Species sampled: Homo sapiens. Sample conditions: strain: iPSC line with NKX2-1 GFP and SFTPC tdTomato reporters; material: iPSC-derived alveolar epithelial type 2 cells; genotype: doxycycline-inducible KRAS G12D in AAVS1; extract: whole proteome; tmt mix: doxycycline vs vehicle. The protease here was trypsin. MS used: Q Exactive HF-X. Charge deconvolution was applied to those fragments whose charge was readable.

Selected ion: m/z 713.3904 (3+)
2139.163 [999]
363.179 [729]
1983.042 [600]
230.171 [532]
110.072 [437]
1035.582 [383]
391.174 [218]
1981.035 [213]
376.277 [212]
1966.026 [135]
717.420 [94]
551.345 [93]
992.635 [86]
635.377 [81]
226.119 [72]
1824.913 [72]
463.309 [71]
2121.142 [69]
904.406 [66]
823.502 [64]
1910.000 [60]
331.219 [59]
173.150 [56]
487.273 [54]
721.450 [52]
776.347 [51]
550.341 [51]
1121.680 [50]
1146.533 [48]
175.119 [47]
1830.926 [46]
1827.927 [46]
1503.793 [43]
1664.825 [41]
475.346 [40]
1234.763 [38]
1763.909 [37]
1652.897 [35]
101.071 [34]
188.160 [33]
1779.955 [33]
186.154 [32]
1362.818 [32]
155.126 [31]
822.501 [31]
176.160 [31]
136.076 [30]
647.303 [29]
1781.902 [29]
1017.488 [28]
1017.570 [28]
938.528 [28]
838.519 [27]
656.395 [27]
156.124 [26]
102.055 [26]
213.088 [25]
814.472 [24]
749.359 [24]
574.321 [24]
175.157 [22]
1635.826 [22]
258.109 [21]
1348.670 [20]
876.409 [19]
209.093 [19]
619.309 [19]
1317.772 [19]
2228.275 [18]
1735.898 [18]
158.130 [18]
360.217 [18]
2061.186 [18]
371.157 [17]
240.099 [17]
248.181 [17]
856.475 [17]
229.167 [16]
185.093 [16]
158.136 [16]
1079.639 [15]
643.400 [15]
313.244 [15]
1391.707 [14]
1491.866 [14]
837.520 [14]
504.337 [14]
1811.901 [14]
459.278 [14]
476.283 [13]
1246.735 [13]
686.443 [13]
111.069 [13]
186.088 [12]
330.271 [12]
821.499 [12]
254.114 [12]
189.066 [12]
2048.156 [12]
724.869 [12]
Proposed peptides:
- (tmt)-EQC(cam)EQLEK(tmt)C(cam)VK(tmt), probability 90%
Modifications: a TMT 6/10/11-plex tag on the N-terminus, carbamidomethylation on C3, a TMT 6/10/11-plex tag on K8, carbamidomethylation on C9 and a TMT 6/10/11-plex tag on K11
Formula: C82[13C]12H159N20[15N]3O28S2
Precursor error: +0.6 ppm
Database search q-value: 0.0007
Order taken from the database: none
Fragment annotation: 376.277 [y1] | 475.346 [y2] | 635.377 [y3] | 992.635 [y4] | 1121.680 [y5] | 1234.763 [y6] | 1362.818 [y7] | 1491.866 [y8] | 1779.955 [y10] | 487.273 [b2] | 647.303 [b3] | 776.347 [b4] | 904.406 [b5] | 1017.488 [b6] | 1146.533 [b7] | 1503.793 [b8] | 331.219 [a1] | 459.278 [a2] | 619.309 [a3] | 876.409 [a5] | 101.071 [Imm-Q] | 102.055 [Imm-E] | 230.171 [cleaved tag]